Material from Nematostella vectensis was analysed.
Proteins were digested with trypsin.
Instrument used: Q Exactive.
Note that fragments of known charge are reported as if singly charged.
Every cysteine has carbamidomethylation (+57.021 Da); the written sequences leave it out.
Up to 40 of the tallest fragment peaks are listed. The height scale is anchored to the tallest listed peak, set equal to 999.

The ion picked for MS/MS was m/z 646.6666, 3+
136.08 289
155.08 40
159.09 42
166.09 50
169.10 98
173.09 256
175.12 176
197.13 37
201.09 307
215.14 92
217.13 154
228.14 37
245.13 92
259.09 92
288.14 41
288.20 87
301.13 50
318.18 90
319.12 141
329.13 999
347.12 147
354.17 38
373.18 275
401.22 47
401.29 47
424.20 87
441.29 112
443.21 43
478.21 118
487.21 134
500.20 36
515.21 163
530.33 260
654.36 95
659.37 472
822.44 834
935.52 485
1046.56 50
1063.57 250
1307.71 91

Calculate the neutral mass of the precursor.
In daltons, 1936.978, from (m/z − 1.00728) × 3.

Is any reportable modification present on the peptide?
No, none.

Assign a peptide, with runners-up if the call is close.
AEEISTPFQLYEELIR
Probability correct: 0.99

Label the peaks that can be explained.
136.08 immonium Y, 173.09 a2, 175.12 y1, 201.09 b2, 217.13 int. PF-CO, 245.13 int. PF, 259.09 int. EE, 288.20 y2, 401.29 y3, 443.21 b4, 530.33 y4, 654.36 y10^2, 659.37 y5, 822.44 y6, 935.52 y7, 1046.56 y8-NH3, 1063.57 y8, 1307.71 y10

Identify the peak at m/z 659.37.
Ion y5 is the peak at m/z 659.37: the last 5 residues (EELIR), charge 1+.

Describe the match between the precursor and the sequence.
With a calculated m/z of 646.6667, the error comes to -0.1 ppm.

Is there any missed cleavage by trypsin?
None present.